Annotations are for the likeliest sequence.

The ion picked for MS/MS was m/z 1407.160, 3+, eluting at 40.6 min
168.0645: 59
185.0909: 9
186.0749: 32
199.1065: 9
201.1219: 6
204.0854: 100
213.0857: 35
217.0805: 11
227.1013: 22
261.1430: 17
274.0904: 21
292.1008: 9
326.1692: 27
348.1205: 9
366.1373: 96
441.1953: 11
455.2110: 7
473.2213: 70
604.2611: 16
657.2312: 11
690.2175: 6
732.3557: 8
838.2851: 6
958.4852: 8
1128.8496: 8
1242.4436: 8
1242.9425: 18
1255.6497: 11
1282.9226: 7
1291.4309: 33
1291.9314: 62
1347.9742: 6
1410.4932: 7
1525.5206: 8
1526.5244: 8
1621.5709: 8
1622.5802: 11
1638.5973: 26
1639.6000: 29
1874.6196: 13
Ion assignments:
261.1430  y2 +LE
473.2213  y4 +PD
604.2611  y5 +M
732.3557  y6 +K
1128.8496  y19 2+
1291.4309  y22 2+ +PEV
1347.9742  y23 2+ +L
455.2110  y4-H2O
1242.4436  y22-H3PO4 2+
1282.9226  y22-NH3 2+
326.1692  int. DLP
441.1953  int. PEVD
1242.9425  y22-H3PO4 2+ 13C
1291.9314  y22 2+ 13C
Best candidate: GYMMDHMGGDEDADLPEVDGADDDS[+79.9663]QDS[+79.9663]DDEKMPDLE, 50%
Observed mass: 4218.458 Da

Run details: Digestion enzyme: trypsin. Ion dissociation was performed by HCD.